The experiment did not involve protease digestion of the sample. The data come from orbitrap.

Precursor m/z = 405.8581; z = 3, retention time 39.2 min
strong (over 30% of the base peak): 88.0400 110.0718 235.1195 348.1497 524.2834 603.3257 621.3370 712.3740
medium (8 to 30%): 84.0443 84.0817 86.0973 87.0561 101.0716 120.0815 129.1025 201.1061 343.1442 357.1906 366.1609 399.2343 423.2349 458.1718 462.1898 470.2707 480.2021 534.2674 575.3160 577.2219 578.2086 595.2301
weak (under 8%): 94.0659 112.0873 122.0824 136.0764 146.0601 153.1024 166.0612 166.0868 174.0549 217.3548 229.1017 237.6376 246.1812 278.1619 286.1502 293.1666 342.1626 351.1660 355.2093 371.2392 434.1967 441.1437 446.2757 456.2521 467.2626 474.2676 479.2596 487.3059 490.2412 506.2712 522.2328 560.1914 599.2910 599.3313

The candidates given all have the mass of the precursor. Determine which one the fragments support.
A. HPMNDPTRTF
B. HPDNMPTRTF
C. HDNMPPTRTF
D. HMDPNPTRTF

Select A (HPMNDPTRTF). Ion types: b and y; matched: 8 for A, 6 for B, 5 for C and 5 for D.

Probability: 99%
Annotation:
87.0561  N immonium
88.0400  D immonium
110.0718  H immonium
112.0873  R-NH3 immonium
120.0815  F immonium
166.0868  y1
201.1061  PM-CO internal
229.1017  PM internal
235.1195  b2
343.1442  PMN internal
348.1497  b3-H2O
355.2093  PTR internal
366.1609  b3
423.2349  y3
458.1718  PMND internal
462.1898  b4-H2O
480.2021  b4
506.2712  y4-H2O
524.2834  y4
577.2219  b5-H2O
578.2086  b5-NH3
595.2301  b5
603.3257  y5-H2O
621.3370  y5